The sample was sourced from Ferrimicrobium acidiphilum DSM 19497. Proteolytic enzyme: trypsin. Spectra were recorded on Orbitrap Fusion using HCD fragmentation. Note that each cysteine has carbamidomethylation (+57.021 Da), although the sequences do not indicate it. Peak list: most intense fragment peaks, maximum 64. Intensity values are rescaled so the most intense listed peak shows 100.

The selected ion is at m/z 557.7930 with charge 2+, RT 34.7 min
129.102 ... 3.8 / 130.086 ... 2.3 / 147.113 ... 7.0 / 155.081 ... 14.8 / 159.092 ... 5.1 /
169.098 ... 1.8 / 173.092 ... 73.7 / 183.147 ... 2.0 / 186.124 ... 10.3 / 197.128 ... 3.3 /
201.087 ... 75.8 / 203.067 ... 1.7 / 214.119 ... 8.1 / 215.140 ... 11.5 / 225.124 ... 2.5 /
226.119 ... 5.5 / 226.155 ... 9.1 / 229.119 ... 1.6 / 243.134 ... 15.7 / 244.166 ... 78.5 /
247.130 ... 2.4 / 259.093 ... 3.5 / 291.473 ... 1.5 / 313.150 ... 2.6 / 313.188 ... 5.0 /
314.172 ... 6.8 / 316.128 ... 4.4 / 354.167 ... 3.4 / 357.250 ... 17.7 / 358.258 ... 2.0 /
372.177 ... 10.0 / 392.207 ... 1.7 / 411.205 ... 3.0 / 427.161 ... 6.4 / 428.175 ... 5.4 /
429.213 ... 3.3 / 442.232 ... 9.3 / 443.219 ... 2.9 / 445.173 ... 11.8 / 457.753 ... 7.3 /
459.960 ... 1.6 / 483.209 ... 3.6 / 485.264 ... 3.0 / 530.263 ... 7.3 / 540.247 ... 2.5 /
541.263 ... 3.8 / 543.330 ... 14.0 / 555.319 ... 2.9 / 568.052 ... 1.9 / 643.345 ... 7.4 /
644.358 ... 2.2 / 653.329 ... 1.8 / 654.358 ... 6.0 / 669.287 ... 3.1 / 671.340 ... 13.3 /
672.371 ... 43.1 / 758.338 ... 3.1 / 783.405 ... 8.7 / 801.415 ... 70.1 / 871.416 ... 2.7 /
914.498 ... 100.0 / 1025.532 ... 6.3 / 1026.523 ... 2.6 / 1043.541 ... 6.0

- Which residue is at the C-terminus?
  That is lysine (K).

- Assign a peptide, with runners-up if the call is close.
  AELEEWLPK, 99%

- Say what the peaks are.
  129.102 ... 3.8 [y1-H2O] / 130.086 ... 2.3 [y1-NH3] / 147.113 ... 7.0 [y1] / 155.081 ... 14.8 [n/a] / 159.092 ... 5.1 [immonium W] /
169.098 ... 1.8 [n/a] / 173.092 ... 73.7 [a2] / 183.147 ... 2.0 [n/a] / 186.124 ... 10.3 [n/a] / 197.128 ... 3.3 [n/a] /
201.087 ... 75.8 [b2] / 203.067 ... 1.7 [n/a] / 214.119 ... 8.1 [n/a] / 215.140 ... 11.5 [int. EL-CO] / 225.124 ... 2.5 [int. EL-H2O] /
226.119 ... 5.5 [n/a] / 226.155 ... 9.1 [y2-H2O] / 229.119 ... 1.6 [n/a] / 243.134 ... 15.7 [int. EL] / 244.166 ... 78.5 [y2] /
247.130 ... 2.4 [n/a] / 259.093 ... 3.5 [int. EE] / 291.473 ... 1.5 [n/a] / 313.150 ... 2.6 [n/a] / 313.188 ... 5.0 [n/a] /
314.172 ... 6.8 [b3] / 316.128 ... 4.4 [int. EW] / 354.167 ... 3.4 [int. ELE-H2O] / 357.250 ... 17.7 [y3] / 358.258 ... 2.0 [n/a] /
372.177 ... 10.0 [int. ELE] / 392.207 ... 1.7 [y6-H2O²⁺] / 411.205 ... 3.0 [int. EWL-H2O] / 427.161 ... 6.4 [int. EEW-H2O] / 428.175 ... 5.4 [n/a] /
429.213 ... 3.3 [int. EWL] / 442.232 ... 9.3 [n/a] / 443.219 ... 2.9 [b4] / 445.173 ... 11.8 [int. EEW] / 457.753 ... 7.3 [y7²⁺] /
459.960 ... 1.6 [n/a] / 483.209 ... 3.6 [n/a] / 485.264 ... 3.0 [n/a] / 530.263 ... 7.3 [n/a] / 540.247 ... 2.5 [n/a] /
541.263 ... 3.8 [n/a] / 543.330 ... 14.0 [y4] / 555.319 ... 2.9 [n/a] / 568.052 ... 1.9 [n/a] / 643.345 ... 7.4 [n/a] /
644.358 ... 2.2 [n/a] / 653.329 ... 1.8 [n/a] / 654.358 ... 6.0 [y5-H2O] / 669.287 ... 3.1 [n/a] / 671.340 ... 13.3 [n/a] /
672.371 ... 43.1 [y5] / 758.338 ... 3.1 [b6] / 783.405 ... 8.7 [y6-H2O] / 801.415 ... 70.1 [y6] / 871.416 ... 2.7 [b7] /
914.498 ... 100.0 [y7] / 1025.532 ... 6.3 [y8-H2O] / 1026.523 ... 2.6 [y8-NH3] / 1043.541 ... 6.0 [y8]

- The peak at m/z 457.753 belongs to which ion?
  The ion y7²⁺ accounts for m/z 457.753: the last 7 residues (LEEWLPK), charge 2+.

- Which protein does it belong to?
  DUF3501 family protein (FEAC_15370, A0A0D8FU05), residues 100 to 108.

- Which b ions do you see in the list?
  b2, b3, b4, b6 and b7.